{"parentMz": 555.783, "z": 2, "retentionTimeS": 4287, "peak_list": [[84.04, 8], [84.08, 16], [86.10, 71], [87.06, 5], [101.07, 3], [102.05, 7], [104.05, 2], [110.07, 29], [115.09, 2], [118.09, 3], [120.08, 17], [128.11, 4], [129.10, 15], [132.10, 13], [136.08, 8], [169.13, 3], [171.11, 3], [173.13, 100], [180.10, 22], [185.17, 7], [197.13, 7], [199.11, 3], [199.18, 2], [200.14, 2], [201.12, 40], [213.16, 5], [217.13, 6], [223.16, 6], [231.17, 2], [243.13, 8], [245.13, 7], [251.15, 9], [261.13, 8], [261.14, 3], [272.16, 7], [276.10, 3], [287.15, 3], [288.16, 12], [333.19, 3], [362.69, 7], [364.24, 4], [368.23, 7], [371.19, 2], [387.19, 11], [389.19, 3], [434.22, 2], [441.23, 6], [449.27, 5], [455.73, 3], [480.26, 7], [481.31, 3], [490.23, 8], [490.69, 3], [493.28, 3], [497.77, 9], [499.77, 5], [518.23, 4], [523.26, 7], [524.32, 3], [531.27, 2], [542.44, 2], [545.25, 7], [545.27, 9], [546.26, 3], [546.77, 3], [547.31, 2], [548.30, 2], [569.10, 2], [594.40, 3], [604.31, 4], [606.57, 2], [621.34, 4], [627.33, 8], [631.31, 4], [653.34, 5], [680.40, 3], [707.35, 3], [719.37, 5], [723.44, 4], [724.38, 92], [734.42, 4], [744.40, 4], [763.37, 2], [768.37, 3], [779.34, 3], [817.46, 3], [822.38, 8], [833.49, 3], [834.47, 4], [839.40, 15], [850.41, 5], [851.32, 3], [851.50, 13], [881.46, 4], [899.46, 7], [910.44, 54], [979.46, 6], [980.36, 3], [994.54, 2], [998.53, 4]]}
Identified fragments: 333.19 [y3], 480.26 [y4], 627.33 [y5], 724.38 [y6], 362.69 [y6²⁺], 839.40 [y7], 910.44 [y8], 455.73 [y8²⁺], 201.12 [b2], 272.16 [b3], 387.19 [b4], 631.31 [b6], 707.35 [y6-NH3], 822.38 [y7-NH3], 173.13 [a2], 217.13 [internal-PF-CO], 245.13 [internal-PF], 548.30 [internal-PFFR], 86.10 [immonium L/I], 120.08 [immonium F]
Peptide call: SIADPFFRSA, firm, 99%
Modifications: none
Elemental formula: C51H75N13O15
Calculated mass: 1109.5506 Da
Bond coverage: 6 of 9
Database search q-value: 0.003
Stretches of unproven order: S1-I2, R8-A10
Likely also present: IM[+15.9949]QELLHIV (2+, m/z 556.31): 118.09 [y1], 231.17 [y2], 261.13 [b2], 368.23 [y3], 389.19 [b3], 481.31 [y4], 518.23 [b4], 594.40 [y5], 723.44 [y6], 744.40 [b6], 851.50 [y7], 881.46 [b7], 994.54 [b8], 998.53 [y8]

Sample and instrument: The specimen is from Homo sapiens. The sample: run type: fraction series; strain: SK-N-MC expressing HLA-A*02:01; material: cells; health: Ewing sarcoma; treatment: interferon gamma; dose: 100 IU/mL; time: 24 h; extract: HLA class I peptides (bb7.2 immunoprecipitation); fraction: 4. No protease was used to prepare these peptides. Fragmentation was carried out by HCD, with Orbitrap Fusion as the instrument.